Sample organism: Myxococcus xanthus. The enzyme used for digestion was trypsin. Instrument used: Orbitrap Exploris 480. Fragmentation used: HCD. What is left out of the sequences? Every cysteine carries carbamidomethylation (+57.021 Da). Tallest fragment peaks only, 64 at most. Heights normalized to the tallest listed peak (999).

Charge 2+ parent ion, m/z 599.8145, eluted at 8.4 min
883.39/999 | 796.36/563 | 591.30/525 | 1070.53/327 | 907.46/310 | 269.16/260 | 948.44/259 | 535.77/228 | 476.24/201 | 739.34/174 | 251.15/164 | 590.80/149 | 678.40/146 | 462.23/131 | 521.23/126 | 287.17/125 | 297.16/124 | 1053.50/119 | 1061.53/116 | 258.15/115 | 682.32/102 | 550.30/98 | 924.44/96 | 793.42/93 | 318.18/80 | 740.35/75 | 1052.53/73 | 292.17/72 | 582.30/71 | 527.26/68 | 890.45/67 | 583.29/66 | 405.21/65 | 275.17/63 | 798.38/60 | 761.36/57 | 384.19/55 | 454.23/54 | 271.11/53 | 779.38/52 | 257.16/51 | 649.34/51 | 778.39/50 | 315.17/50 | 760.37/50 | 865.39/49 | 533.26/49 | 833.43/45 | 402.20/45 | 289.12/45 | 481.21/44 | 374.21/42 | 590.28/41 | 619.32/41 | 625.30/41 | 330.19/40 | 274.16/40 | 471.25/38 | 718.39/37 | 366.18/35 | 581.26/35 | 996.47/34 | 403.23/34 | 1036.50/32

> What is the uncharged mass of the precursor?
(m/z − 1.00728) × 2 = 1197.614 Da.

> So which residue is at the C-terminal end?
Lysine, K.

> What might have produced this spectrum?
KYNDKFQQK
Match confidence: 0.99

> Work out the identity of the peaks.
precursor-NH3 2+ 591.30, y8 1070.53, y7 907.46, y8 2+ 535.77, precursor-H2O 2+ 590.80, y5 678.40, b4 521.23, y8-NH3 1053.50, y2-NH3 258.15, y4 550.30, b7 924.44, y6 793.42, b8 1052.53, b2 292.17, y8-NH3 2+ 527.26, y7-NH3 890.45, y2 275.17, y7 2+ 454.23, b6-NH3 779.38, y2-H2O 257.16, b5 649.34, b6-H2O 778.39, b2-H2O 274.16, y3 403.23
Probably mixed in: GGSISGGGYGSGGGK, 2+, precursor 599.28. Ions: b4 315.17, y4 318.18, b5 402.20, y5 405.21, y6 462.23, y7 625.30, y8 682.32, y9 739.34, y10 796.36, y11 883.39, y12 996.47